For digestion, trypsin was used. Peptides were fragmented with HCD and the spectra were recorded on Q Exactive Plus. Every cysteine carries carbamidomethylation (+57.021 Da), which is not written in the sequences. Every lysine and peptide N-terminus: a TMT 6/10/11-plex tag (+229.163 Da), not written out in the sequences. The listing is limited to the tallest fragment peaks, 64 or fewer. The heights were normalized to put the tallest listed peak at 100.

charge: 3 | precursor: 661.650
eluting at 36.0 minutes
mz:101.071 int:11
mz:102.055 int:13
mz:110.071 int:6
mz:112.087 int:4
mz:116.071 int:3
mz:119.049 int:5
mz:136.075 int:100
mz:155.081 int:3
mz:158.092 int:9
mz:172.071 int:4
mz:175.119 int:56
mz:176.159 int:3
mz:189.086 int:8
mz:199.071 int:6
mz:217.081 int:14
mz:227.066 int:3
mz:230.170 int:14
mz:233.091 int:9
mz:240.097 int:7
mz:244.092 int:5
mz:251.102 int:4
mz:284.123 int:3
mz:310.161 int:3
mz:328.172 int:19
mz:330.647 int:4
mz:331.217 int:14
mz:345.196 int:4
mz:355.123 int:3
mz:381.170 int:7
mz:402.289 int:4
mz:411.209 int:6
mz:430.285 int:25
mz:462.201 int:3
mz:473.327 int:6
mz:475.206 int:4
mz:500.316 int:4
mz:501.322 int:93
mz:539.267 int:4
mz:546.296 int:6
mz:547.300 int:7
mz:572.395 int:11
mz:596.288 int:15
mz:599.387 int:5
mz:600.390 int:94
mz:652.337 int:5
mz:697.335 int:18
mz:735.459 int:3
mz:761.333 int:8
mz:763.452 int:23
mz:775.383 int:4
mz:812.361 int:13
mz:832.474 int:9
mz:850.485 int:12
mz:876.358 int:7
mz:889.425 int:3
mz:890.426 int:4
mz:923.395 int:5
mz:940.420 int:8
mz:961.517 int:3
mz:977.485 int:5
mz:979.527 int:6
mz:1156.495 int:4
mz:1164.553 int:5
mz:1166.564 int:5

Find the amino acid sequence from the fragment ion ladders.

For precursor m/z 661.650 and charge 3+: neutral mass 1981.928 Da.

Start at 19.018 (water plus a proton) and follow the y series from the C-terminus:
y1 175.119: +156.101 = R
y2 328.172: +153.053 = H(+15.99)
y3 475.206: +147.034 = M(+15.99)
y? 761.333: +286.127 = a stretch that the mass alone does not identify
y? 876.358: +115.025 = D
Gap from the last y ion to MH+: 1106.58 = a stretch that the mass alone does not identify

From a start of one proton (1.007), the b ions read from the N-terminal end:
b1 331.217: +330.210 = T with the terminal +229.16
b2 430.285: +99.068 = V
b3 501.322: +71.037 = A
b4 600.390: +99.068 = V
b5 763.452: +163.062 = Y
b6 850.485: +87.033 = S
b7 979.527: +129.042 = E

Given the precursor mass, the b ion at 979.527 and the y ion at 876.358 break bonds that are 128.06 apart: Q

Result: TVAVYSEQD[286.127]M(+15.99)H(+15.99)R, incomplete where a mass is shown.

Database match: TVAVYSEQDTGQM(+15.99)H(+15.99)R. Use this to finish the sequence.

- TGQ: calculated 286.128, observed 286.127
Total: 1981.937 Da calculated, 1981.928 Da from the precursor.

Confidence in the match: very likely, 90%
Peak annotations:
ion	m/z
imm. Y	136.075
b4	600.390
b3	501.322
y1	175.119
b2	430.285
b5	763.452
y2	328.172
y6-CH4SO	697.335
y5-CH4SO	596.288
cleaved tag	230.170
internal-SE	217.081
b1	331.217
y7-CH4SO	812.361
imm. E	102.055
b6	850.485
a4	572.395
imm. Q	101.071
y1-NH3	158.092
b6-H2O	832.474
internal-YS-H2O	233.091
internal-SE-CO	189.086
y6	761.333
y8-CH4SO	940.420
y7	876.358
y6++	381.170
imm. H	110.071
y3-CH4SO	411.209
a3	473.327
internal-SE-H2O	199.071
b7	979.527
internal-QD	244.092
y5++	330.647
a2	402.289
y10-CH4SO	1156.495
y4-CH4SO	539.267
internal-YS	251.102
imm. R-NH3	112.087
y3	475.206
b7-H2O	961.517
a5	735.459
y2-H2O	310.161